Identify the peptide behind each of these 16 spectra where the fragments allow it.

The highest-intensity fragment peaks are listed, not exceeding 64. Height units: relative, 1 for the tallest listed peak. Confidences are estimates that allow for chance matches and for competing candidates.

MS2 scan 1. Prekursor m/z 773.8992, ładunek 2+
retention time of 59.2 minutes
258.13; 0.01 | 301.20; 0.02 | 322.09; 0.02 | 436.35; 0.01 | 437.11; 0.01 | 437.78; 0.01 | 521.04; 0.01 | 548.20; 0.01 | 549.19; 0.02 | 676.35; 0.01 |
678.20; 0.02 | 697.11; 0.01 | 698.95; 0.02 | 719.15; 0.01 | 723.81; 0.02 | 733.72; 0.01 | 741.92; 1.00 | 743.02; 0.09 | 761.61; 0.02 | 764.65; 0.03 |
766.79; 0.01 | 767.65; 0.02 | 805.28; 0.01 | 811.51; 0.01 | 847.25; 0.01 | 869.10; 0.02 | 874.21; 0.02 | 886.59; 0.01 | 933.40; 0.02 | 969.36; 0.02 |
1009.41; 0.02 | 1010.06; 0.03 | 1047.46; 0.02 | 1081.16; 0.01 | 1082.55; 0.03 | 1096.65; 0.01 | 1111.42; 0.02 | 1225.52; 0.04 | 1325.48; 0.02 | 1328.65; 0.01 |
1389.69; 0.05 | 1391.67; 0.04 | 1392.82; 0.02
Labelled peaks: 1225.52 (b8), 764.65 (precursor-H2O 2+), 549.19 (b2), 933.40 (b6)
Shortlist:
  [+304.2071]-MIEGVVYEM[+15.9949]R (high, 90%)
Molecular formula: C61[13C]7H112N14[15N]2O20S2; Explained intensity: 6%

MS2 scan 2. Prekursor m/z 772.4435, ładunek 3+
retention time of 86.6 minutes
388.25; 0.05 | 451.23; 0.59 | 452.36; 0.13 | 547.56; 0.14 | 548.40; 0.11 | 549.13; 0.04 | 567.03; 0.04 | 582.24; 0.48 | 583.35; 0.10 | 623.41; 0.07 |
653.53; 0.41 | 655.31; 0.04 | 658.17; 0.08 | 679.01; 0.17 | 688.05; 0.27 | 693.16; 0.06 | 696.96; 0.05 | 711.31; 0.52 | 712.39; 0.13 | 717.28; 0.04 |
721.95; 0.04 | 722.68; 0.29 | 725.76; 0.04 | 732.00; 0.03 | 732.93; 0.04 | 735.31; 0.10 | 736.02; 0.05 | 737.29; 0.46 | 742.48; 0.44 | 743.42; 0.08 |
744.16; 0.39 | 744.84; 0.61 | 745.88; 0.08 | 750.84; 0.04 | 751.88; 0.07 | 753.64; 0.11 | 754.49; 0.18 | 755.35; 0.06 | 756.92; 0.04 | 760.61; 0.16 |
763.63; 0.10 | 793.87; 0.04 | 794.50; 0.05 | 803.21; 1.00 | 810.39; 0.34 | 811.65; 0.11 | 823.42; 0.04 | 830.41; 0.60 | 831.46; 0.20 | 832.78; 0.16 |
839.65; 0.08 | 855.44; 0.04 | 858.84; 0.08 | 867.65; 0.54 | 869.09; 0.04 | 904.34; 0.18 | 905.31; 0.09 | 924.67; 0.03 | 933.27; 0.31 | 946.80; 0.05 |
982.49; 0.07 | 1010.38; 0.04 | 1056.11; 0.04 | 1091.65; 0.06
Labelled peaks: 803.21 (b12 2+), 830.41 (b5), 451.23 (y1), 867.65 (b13 2+), 711.31 (y3), 582.24 (y2), 653.53 (b9 2+), 810.39 (y4), 933.27 (b14 2+), 688.05 (b10-H2O 2+), 831.46 (b5 isotope), 712.39 (y3 isotope), 452.36 (y1 isotope), 753.64 (b11 2+), 583.35 (y2 isotope), 696.96 (b10 2+), 717.28 (b4), 793.87 (b12-H2O 2+)
Shortlist:
  [+304.2071]-LVEALPYNTSLVEMK[+304.2071] (very high, 99%)
Molecular formula: C93[13C]14H177N19[15N]4O30S; Explained intensity: 53%

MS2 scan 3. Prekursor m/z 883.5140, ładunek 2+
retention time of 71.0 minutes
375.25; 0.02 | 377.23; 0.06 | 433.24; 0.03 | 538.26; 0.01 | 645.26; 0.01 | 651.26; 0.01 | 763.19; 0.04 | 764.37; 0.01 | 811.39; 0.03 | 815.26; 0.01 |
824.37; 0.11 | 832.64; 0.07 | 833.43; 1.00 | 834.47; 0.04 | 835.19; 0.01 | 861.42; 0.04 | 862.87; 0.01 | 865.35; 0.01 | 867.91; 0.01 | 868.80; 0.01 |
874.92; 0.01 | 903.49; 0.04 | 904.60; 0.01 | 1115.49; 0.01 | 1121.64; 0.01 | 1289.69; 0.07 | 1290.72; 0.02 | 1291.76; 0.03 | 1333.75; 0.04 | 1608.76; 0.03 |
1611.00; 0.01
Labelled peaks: 1333.75 (y9), 538.26 (y2), 645.26 (b3)
Shortlist:
  [+304.2071]-QPDVEEILSK[+304.2071] (high, 90%)
Molecular formula: C66[13C]14H134N14[15N]4O25; Explained intensity: 3%

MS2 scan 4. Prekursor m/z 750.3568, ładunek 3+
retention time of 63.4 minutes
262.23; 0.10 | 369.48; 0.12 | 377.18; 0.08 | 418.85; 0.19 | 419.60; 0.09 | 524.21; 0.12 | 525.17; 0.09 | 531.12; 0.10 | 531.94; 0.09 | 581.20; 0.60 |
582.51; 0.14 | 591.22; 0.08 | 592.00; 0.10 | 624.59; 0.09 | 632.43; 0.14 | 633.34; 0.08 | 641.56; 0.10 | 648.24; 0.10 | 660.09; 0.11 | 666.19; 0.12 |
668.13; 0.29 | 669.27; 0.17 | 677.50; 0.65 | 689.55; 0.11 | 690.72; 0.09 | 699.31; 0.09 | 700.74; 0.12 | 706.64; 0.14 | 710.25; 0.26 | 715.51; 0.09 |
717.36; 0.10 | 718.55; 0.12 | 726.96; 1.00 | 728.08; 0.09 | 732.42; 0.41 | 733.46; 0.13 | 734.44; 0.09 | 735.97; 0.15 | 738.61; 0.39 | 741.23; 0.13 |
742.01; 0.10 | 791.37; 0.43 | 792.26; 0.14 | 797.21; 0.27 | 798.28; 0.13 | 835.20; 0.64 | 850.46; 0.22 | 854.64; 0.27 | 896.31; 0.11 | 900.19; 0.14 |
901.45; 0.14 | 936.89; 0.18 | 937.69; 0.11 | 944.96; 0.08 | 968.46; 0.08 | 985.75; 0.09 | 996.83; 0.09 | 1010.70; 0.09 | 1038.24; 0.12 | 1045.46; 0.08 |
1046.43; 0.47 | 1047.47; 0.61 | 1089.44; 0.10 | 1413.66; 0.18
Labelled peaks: 726.96 (b11 2+), 677.50 (b10 2+), 835.20 (b13 2+), 581.20 (y5), 791.37 (b12 2+), 668.13 (y6), 797.21 (y7), 850.46 (b5), 936.89 (b15 2+), 798.28 (y7 isotope), 700.74 (y13 2+), 524.21 (y4), 1038.24 (b17 2+), 896.31 (y8), 262.23 (y2 or b2 2+), 377.18 (y3)
Shortlist:
  [+304.2071]-M[+15.9949]AVDISESEAVESGFDSR (very high, 99%)
Molecular formula: C87[13C]7H150N22[15N]2O37S; Explained intensity: 42%

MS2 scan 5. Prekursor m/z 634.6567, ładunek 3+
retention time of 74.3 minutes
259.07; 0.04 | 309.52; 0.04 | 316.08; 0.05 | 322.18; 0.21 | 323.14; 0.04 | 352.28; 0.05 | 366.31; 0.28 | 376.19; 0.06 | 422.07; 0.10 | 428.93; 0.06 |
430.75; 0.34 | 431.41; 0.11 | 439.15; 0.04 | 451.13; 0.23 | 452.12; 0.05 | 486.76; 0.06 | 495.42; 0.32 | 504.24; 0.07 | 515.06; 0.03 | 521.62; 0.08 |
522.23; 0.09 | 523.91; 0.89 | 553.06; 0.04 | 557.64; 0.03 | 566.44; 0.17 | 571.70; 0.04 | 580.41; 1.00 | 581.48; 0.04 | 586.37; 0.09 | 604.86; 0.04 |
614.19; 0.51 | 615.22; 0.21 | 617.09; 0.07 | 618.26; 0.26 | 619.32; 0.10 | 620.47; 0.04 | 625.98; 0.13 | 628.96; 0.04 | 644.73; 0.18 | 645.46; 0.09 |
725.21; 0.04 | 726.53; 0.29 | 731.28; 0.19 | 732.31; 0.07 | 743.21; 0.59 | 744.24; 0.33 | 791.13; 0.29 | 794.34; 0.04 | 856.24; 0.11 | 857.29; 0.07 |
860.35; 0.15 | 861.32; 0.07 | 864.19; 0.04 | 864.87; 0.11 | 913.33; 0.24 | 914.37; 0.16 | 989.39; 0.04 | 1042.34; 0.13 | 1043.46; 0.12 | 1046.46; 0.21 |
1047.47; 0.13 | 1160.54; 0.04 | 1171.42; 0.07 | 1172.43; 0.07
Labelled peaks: 580.41 (b8 2+), 523.91 (b7 2+), 743.21 (y5), 614.19 (y4), 430.75 (b5 2+), 744.24 (y5 isotope), 495.42 (b6 2+), 791.13 (b11 2+), 726.53 (b10 2+), 366.31 (b4 2+), 618.26 (b3), 913.33 (y7), 451.13 (y3), 1046.46 (b7), 322.18 (y2), 615.22 (y4 isotope), 731.28 (b4), 644.73 (b9 2+), 914.37 (y7 isotope), 860.35 (b5), 1042.34 (y8), 1047.47 (b7 isotope), 856.24 (y6), 864.87 (b12 2+), 619.32 (b3 isotope), 522.23 (y8 2+), 586.37 (y9 2+), 732.31 (b4 isotope), 857.29 (y6 isotope), 504.24 (b2), 861.32 (b5 isotope), 1171.42 (y9), 376.19 (b1), 452.12 (y3 isotope), 989.39 (b6), 725.21 (y5-H2O)
Shortlist:
  [+304.2071]-AQNLEEGIEYEFR (very high, 99%)
Molecular formula: C78[13C]7H129N19[15N]2O28; Explained intensity: 83%

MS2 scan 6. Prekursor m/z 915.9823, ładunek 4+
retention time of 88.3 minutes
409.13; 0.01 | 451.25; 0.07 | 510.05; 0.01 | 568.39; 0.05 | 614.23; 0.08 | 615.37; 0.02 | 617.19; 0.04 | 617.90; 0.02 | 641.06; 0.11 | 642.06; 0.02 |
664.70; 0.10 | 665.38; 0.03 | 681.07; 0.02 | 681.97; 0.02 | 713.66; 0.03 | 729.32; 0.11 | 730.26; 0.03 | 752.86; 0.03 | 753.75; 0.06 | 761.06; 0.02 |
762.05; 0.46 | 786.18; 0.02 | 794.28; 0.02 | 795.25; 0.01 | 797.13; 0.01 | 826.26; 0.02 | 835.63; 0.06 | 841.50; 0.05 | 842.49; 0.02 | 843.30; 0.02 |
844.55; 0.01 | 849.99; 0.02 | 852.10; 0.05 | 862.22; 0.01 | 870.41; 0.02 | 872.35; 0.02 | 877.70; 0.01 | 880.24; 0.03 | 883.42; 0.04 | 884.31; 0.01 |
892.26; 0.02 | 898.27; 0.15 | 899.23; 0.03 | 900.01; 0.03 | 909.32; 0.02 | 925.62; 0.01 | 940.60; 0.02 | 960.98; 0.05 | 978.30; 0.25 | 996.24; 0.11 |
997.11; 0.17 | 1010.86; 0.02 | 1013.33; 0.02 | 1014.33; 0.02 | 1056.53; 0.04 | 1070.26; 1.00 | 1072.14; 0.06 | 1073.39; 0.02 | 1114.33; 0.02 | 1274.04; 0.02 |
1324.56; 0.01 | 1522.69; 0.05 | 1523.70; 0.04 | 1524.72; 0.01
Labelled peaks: 1070.26 (b13 2+), 762.05 (y11 2+), 898.27 (y14-NH3 2+), 996.24 (b12 2+ or y6-NH3), 729.32 (y3), 664.70 (y9 2+ or b6 2+), 614.23 (y2), 451.25 (y1), 835.63 (y12 2+), 1522.69 (y11), 960.98 (b11 2+), 852.10 (b9 2+), 1523.70 (y11 isotope), 730.26 (y3 isotope)
Shortlist:
  [+304.2071]-FSK[+304.2071]EEVDQMFAAFPPDVTGNLDYK[+304.2071] (very high, 99%)
Molecular formula: C149[13C]21H257N31[15N]6O49S; Explained intensity: 59%

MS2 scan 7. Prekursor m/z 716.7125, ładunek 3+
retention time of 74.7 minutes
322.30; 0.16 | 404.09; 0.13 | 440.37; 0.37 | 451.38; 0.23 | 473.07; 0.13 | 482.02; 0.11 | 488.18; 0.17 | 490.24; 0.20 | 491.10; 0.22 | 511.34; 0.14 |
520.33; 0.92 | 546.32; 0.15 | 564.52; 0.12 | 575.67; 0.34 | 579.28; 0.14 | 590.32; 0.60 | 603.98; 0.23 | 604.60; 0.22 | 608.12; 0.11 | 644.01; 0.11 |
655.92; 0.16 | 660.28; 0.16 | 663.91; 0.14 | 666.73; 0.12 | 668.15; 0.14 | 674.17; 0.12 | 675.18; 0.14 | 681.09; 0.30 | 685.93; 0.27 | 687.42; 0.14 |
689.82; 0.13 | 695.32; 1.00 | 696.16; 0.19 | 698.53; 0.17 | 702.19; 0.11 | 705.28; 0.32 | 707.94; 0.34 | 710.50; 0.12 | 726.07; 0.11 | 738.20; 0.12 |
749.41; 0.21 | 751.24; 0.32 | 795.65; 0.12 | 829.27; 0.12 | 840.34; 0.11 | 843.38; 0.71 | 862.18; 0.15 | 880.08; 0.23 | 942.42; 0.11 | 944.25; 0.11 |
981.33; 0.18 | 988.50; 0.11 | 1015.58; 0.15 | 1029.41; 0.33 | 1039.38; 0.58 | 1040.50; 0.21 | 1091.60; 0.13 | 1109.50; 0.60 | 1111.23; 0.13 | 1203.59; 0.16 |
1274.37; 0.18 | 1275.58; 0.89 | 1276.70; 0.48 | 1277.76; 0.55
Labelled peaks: 520.33 (y8 2+), 1109.50 (b6), 1039.38 (y8), 440.37 (y3), 751.24 (b3), 603.98 (b7 2+ or b2), 491.10 (b1), 1040.50 (y8 isotope), 981.33 (b5), 660.28 (b8 2+), 829.27 (y6 or y13 2+), 942.42 (y7)
Shortlist:
  [+304.2071]-WLFETQPLEM[+15.9949]IHQR (very high, 99%)
Molecular formula: C92[13C]7H151N23[15N]2O26S; Explained intensity: 25%

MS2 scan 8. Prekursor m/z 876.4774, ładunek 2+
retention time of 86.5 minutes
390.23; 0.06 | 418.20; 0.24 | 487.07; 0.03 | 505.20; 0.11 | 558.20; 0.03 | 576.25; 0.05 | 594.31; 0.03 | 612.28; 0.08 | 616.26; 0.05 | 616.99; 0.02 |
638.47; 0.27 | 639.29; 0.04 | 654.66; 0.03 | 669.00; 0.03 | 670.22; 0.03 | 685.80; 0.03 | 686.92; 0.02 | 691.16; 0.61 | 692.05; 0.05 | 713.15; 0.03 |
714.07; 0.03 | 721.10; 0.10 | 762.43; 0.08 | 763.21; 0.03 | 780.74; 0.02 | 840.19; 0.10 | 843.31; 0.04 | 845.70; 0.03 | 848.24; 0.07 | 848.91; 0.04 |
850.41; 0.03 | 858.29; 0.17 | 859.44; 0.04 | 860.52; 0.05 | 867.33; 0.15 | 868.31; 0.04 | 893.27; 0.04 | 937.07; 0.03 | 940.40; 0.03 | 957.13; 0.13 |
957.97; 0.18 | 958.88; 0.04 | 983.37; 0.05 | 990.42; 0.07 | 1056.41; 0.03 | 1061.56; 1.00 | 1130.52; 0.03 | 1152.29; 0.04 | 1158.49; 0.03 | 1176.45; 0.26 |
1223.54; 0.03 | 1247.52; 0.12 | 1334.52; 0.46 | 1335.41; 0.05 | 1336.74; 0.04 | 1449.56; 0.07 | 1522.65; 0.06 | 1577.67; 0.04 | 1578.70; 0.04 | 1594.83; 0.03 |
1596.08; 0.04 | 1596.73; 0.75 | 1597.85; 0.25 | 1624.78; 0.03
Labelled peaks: 1061.56 (y10), 691.16 (b4), 1334.52 (y13), 1176.45 (y11), 418.20 (b1), 867.33 (precursor-H2O 2+), 1247.52 (y12), 505.20 (b2), 762.43 (b5), 1449.56 (b11), 990.42 (y9), 390.23 (a1), 1335.41 (y13 isotope), 576.25 (b3), 692.05 (b4 isotope), 1578.70 (b13 isotope), 893.27 (b6), 1577.67 (b13), 1158.49 (y11-H2O), 1223.54 (b9), 558.20 (b3-H2O)
Shortlist:
  [+304.2071]-ISADAMMQALLGAR (very high, 99%)
Molecular formula: C68[13C]7H131N19[15N]2O22S2; Explained intensity: 53%

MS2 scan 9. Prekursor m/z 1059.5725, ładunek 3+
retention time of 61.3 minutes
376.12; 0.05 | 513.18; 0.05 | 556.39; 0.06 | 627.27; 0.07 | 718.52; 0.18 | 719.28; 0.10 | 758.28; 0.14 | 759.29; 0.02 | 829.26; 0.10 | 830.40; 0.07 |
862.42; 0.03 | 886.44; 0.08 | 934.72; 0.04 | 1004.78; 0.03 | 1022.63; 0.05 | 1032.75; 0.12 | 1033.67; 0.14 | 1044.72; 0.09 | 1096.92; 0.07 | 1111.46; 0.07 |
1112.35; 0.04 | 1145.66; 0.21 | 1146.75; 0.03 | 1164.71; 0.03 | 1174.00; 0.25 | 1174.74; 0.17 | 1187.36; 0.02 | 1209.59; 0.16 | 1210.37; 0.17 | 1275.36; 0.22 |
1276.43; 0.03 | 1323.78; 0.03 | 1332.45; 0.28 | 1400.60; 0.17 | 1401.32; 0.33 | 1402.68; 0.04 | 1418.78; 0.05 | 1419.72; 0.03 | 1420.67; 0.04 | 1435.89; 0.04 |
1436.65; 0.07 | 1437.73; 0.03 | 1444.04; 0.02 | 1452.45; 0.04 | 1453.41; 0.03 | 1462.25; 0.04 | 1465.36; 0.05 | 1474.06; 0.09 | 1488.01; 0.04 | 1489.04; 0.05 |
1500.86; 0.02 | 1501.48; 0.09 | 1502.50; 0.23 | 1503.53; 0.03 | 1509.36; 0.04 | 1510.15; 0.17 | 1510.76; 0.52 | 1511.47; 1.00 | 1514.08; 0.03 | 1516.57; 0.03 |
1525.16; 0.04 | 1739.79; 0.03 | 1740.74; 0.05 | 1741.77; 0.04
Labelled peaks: none made
Shortlist: no peptide assigned

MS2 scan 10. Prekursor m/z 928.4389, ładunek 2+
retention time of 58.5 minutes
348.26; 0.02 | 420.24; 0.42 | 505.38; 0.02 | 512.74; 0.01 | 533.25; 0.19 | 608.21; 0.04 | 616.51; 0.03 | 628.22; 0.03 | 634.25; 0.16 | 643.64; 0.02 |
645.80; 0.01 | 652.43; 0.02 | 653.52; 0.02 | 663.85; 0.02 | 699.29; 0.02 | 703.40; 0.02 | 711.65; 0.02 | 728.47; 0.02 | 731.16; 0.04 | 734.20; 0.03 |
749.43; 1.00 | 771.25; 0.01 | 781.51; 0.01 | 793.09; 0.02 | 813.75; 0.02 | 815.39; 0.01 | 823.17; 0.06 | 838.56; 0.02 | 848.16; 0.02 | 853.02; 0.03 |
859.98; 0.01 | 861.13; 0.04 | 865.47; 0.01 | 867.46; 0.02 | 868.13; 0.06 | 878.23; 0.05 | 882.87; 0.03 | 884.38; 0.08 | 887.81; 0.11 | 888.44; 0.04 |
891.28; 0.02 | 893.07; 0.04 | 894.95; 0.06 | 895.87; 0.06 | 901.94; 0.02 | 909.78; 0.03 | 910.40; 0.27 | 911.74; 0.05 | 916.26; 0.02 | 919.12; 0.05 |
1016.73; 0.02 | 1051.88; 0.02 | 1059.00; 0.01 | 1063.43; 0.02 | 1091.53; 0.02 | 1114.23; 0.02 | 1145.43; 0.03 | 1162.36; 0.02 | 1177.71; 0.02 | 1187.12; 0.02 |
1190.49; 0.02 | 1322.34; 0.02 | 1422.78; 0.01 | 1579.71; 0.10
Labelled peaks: none made
Shortlist: no reliable match

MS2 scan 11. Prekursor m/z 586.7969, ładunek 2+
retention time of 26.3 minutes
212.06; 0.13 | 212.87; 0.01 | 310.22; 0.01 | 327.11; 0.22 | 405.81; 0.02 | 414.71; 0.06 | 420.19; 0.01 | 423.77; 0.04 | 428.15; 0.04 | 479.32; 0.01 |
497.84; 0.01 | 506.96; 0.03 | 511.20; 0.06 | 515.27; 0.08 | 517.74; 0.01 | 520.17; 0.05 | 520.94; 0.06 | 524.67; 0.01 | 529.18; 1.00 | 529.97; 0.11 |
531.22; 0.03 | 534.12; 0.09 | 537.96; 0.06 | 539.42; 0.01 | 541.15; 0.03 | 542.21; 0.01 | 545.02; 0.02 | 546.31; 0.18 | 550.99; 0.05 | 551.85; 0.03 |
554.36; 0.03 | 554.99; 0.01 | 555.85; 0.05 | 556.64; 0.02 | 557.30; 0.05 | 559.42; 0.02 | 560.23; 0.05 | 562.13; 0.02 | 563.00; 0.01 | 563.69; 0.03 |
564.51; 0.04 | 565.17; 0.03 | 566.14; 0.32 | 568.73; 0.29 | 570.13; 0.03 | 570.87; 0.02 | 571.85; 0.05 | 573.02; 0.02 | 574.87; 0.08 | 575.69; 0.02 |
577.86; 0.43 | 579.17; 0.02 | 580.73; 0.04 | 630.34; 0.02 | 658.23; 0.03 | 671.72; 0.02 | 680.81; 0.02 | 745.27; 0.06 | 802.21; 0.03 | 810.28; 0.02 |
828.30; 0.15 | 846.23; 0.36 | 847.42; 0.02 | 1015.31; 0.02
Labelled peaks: 529.18 (a2), 577.86 (precursor-H2O 2+), 846.23 (b5), 327.11 (y3), 828.30 (b5-H2O), 212.06 (y2-H2O), 515.27 (y5), 745.27 (b4), 557.30 (b2), 428.15 (y4), 658.23 (b3), 847.42 (b5 isotope), 630.34 (a3)
Shortlist:
  [+304.2071]-DHTSTPNP (moderate, 80%)

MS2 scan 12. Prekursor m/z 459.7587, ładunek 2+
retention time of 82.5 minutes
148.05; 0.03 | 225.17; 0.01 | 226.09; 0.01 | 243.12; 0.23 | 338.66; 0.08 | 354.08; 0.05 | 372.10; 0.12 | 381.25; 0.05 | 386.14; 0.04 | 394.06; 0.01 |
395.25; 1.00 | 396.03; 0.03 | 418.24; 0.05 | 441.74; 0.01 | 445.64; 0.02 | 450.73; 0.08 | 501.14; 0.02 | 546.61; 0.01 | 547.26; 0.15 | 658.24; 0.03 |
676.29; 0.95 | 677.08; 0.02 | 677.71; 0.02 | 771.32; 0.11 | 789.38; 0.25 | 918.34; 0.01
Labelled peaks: none made
Shortlist: no reliable match

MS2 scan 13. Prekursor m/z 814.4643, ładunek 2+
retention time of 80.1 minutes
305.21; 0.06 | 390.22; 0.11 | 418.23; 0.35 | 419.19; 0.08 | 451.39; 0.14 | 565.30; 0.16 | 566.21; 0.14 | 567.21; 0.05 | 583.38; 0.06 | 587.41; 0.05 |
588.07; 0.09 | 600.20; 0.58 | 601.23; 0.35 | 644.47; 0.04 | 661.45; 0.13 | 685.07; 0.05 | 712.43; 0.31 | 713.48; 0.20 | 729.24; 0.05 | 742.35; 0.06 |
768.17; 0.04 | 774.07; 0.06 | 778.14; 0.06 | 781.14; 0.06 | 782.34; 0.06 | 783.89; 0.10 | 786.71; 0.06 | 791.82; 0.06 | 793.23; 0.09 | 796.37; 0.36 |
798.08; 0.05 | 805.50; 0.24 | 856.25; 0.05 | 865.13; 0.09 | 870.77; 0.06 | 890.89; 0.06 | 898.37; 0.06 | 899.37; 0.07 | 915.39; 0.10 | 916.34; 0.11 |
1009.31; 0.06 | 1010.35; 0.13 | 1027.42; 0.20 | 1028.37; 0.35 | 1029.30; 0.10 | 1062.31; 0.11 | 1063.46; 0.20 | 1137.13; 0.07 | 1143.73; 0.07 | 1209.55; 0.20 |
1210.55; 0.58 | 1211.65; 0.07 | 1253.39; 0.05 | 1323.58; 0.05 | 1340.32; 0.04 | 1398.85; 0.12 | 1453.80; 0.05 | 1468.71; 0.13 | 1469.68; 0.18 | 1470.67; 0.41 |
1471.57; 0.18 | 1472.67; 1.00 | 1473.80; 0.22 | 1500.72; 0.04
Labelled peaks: none made
Shortlist: none found

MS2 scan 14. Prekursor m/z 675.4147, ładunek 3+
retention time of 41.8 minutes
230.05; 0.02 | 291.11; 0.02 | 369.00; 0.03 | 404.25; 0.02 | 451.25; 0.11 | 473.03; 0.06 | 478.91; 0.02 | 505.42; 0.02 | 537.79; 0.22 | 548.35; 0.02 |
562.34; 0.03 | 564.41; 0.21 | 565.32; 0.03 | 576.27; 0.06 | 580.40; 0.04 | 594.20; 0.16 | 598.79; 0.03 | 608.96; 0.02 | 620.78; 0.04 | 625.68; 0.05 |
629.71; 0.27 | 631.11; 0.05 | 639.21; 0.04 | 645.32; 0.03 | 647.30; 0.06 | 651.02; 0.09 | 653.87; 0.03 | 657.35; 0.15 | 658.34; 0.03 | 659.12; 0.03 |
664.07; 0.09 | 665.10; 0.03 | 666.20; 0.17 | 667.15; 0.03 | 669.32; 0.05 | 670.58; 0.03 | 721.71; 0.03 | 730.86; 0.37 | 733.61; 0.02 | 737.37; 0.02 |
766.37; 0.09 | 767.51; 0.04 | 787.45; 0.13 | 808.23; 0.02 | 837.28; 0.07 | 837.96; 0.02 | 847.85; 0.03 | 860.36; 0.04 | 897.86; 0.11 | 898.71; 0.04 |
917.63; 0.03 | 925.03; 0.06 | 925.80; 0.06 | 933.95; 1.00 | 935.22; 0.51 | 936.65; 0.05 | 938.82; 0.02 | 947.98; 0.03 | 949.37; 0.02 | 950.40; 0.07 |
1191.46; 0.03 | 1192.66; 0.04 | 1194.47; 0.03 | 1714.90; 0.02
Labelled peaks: 730.86 (b8 2+), 629.71 (b6 2+), 537.79 (b4 2+), 564.41 (y2), 594.20 (b5 2+), 787.45 (b9 2+), 451.25 (y1), 766.37 (y4), 837.28 (y5), 950.40 (y6), 620.78 (b6-H2O 2+), 767.51 (y4 isotope), 917.63 (a3), 565.32 (y2 isotope), 737.37 (b1), 608.96 (y8 2+)
Shortlist:
  [+304.2071]-K[+304.2071]AHELASDIK[+304.2071] (high, 95%)
Molecular formula: C72[13C]21H157N17[15N]6O25; Explained intensity: 35%

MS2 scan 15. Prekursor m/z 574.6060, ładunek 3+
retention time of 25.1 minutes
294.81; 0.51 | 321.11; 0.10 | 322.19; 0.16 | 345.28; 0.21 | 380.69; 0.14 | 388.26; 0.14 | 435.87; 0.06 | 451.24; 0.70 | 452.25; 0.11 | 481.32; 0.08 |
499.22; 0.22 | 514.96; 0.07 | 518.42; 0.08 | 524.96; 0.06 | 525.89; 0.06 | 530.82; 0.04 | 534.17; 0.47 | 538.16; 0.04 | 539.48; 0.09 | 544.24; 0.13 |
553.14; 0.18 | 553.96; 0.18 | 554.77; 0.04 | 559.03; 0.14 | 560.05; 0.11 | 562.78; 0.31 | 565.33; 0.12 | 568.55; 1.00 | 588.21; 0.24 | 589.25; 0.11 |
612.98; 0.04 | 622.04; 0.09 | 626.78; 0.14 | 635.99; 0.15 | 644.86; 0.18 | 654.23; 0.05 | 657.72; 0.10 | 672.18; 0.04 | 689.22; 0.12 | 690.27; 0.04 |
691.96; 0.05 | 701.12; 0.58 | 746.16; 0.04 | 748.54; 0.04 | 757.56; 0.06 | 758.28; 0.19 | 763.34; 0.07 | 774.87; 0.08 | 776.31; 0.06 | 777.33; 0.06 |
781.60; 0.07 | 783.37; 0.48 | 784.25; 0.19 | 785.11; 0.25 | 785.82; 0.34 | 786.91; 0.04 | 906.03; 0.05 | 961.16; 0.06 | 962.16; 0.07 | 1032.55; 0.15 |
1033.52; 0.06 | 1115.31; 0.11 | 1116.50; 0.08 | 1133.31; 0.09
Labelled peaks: none made
Shortlist: unidentified

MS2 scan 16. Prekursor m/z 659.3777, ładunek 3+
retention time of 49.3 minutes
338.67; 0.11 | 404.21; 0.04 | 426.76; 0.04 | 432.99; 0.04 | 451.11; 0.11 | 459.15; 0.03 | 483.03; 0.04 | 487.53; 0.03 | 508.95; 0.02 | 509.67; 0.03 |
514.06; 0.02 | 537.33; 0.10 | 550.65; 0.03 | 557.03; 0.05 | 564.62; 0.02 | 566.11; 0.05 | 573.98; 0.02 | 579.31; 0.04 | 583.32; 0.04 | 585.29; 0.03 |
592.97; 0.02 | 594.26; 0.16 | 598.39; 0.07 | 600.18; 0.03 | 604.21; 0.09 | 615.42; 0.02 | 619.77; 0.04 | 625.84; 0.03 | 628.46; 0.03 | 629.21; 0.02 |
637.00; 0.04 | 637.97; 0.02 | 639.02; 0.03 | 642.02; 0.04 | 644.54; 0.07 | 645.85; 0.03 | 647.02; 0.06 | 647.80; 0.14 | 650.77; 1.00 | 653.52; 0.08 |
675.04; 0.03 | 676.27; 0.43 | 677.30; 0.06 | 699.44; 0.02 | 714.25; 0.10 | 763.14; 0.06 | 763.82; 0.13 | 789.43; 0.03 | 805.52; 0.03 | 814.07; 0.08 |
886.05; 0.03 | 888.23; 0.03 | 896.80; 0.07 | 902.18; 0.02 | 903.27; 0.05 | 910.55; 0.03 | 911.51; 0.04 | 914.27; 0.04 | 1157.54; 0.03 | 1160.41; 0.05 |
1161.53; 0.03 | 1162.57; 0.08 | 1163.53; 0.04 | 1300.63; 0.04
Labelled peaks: 650.77 (b10 2+), 676.27 (y3), 594.26 (b9 2+), 763.82 (b12 2+), 451.11 (y1), 338.67 (y3 2+), 537.33 (b8 2+), 653.52 (precursor-H2O 3+), 677.30 (y3 isotope), 903.27 (y5), 1300.63 (b10), 579.31 (y2), 459.15 (b6 2+), 600.18 (b3), 789.43 (y4), 699.44 (b11 2+)
Shortlist:
  [+304.2071]-AHSSMVGVNLPQK[+304.2071] (high, 90%)
Molecular formula: C74[13C]14H148N20[15N]4O24S; Explained intensity: 54%

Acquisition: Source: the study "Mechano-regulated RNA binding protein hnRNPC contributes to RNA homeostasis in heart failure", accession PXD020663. The sample was obtained from Homo sapiens. The sample was digested using trypsin. Note that the data were acquired on Orbitrap Fusion Lumos with CID fragmentation. Fragment m/z values are accurate only to about 0.5.